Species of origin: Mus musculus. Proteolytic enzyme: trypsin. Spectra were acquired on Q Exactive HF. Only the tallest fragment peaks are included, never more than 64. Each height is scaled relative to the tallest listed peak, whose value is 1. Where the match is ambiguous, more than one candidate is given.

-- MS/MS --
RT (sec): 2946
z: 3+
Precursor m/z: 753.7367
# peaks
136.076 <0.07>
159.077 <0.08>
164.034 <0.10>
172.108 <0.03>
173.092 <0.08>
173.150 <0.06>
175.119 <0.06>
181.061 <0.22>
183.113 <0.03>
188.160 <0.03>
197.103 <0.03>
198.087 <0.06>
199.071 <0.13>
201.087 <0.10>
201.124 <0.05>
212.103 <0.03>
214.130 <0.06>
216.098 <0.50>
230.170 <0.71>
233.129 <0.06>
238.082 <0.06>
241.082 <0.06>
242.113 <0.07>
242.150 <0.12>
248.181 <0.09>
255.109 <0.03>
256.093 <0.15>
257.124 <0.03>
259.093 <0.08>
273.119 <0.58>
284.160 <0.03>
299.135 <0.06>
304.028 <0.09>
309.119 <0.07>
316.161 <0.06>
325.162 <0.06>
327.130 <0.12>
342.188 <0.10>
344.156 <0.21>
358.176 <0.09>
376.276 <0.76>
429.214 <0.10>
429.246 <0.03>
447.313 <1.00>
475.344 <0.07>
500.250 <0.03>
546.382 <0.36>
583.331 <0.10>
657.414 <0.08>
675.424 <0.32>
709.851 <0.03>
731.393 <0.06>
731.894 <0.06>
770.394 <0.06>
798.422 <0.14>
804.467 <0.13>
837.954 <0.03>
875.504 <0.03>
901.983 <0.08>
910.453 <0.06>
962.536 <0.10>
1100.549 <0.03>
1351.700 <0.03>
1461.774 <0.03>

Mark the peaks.
y1 at 376.276 | y2 at 447.313 | y3 at 546.382 | y4 at 675.424 | y5 at 804.467 | y6 at 875.504 | y7 at 962.536 | y12 at 1461.774 | y12^2 at 731.393 | y14^2 at 837.954 | y15^2 at 901.983 | b2 at 216.098 | b3 at 273.119 | b4 at 344.156 | b8 at 798.422 | y4-18 at 657.414 | y6-18^2 at 429.246 | b2-18 at 198.087 | b2-17 at 199.071 | b3-18 at 255.109 | b3-17 at 256.093 | b4-17 at 327.130 | a4 at 316.161 | internal AS at 159.077 | internal AE-28 at 173.092 | internal AE at 201.087 | internal GR at 214.130 | internal EE-18 at 241.082 | internal IQ at 242.150 | internal QGA at 257.124 | internal EE at 259.093 | internal QGR at 342.188 | internal PPY at 358.176 | internal PPYA at 429.214 | internal PPYAA at 500.250 | imm. Y at 136.076 | intact tag at 230.170 | y12^2+i at 731.894

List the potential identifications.
SQGAIQGRPPYAASAEEVAK(tmt)
ID confidence: 99%

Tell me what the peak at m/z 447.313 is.
m/z 447.313 is labelled y2, which refers to the last 2 residues (AK), charge 1+.

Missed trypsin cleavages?
No missed sites.

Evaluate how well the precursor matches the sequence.
Error +1.1 ppm vs. calculated m/z 753.7359.